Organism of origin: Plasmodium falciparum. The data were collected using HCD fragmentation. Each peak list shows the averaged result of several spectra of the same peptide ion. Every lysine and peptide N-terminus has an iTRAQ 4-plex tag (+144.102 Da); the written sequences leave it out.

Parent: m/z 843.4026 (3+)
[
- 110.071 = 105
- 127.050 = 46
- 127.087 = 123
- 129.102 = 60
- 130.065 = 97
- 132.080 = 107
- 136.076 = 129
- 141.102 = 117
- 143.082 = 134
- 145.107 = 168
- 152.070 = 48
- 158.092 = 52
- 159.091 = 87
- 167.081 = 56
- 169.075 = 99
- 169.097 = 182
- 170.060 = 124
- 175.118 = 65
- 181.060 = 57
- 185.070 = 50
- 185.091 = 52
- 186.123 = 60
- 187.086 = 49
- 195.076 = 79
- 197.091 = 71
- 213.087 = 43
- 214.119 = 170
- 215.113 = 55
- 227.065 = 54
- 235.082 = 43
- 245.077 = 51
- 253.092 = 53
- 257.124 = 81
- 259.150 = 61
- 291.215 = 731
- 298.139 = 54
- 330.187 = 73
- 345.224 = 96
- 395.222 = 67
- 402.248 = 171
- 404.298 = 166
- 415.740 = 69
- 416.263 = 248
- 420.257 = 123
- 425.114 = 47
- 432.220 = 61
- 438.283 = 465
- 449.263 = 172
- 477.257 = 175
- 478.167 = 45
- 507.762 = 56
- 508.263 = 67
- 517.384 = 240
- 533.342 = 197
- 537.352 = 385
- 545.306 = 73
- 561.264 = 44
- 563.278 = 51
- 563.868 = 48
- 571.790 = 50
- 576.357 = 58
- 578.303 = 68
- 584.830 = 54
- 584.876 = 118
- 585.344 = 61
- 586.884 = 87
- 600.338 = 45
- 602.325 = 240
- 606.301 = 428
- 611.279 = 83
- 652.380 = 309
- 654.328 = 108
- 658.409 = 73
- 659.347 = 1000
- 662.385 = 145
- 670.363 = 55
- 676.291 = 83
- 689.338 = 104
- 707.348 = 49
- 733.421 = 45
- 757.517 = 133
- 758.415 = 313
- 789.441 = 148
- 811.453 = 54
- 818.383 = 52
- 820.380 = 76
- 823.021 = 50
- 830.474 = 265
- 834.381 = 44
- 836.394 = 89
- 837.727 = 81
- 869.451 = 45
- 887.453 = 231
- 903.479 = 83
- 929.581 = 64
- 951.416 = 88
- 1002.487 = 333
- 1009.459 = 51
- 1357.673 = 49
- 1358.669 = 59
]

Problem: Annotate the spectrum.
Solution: 291.22 is y1+, 438.28 is y2+, 537.35 is y3+, 652.38 is y4+, 789.44 is y5+, 395.22 is y5++, 903.48 is y6+, 654.33 is y9++, 259.15 is b1+, 330.19 is b2+, 477.26 is b3+, 606.30 is b4+, 707.35 is b5+, 836.39 is b6+, 951.42 is b7+, 507.76 is y7-NH3++, 571.79 is y8-H2O++, 689.34 is b5-H2O+, 818.38 is b6-H2O+, 449.26 is a3+, 578.30 is a4+, 837.73 is parent-NH3+++, 110.07 is imm. H, 145.11 is intact tag, 508.26 is y7-NH3++ 13C

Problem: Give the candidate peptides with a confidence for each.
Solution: NAFETEDGNVFEQNHDVFK - 99%